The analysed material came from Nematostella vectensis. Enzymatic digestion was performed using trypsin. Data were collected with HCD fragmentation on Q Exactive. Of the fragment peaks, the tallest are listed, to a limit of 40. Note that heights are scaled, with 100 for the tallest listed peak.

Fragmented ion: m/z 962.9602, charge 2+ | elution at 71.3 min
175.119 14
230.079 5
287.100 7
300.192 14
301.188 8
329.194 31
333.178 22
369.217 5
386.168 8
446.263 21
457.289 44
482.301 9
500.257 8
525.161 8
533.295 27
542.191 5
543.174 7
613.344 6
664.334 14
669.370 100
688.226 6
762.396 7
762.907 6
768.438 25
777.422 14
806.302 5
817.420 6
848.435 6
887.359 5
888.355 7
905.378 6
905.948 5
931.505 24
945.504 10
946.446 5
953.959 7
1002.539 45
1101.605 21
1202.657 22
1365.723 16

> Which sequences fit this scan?
DNGDGTYTVAYVPDKPGR
Assignment confidence: secure, 99%

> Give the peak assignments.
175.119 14 y1
230.079 5 b2
287.100 7 b3
300.192 14 unassigned
301.188 8 unassigned
329.194 31 y3
333.178 22 unassigned
369.217 5 unassigned
386.168 8 unassigned
446.263 21 unassigned
457.289 44 y4
482.301 9 unassigned
500.257 8 unassigned
525.161 8 unassigned
533.295 27 unassigned
542.191 5 b6-H2O
543.174 7 b6-NH3
613.344 6 unassigned
664.334 14 unassigned
669.370 100 y6
688.226 6 unassigned
762.396 7 y14++
762.907 6 unassigned
768.438 25 y7
777.422 14 unassigned
806.302 5 b8-H2O
817.420 6 unassigned
848.435 6 unassigned
887.359 5 unassigned
888.355 7 unassigned
905.378 6 unassigned
905.948 5 unassigned
931.505 24 y8
945.504 10 unassigned
946.446 5 unassigned
953.959 7 p-H2O++
1002.539 45 y9
1101.605 21 y10
1202.657 22 y11
1365.723 16 y12

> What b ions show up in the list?
b2 and b3.

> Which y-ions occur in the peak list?
y1, y3, y4, y6, y7, y8, y9, y10, y11, y12 and y14.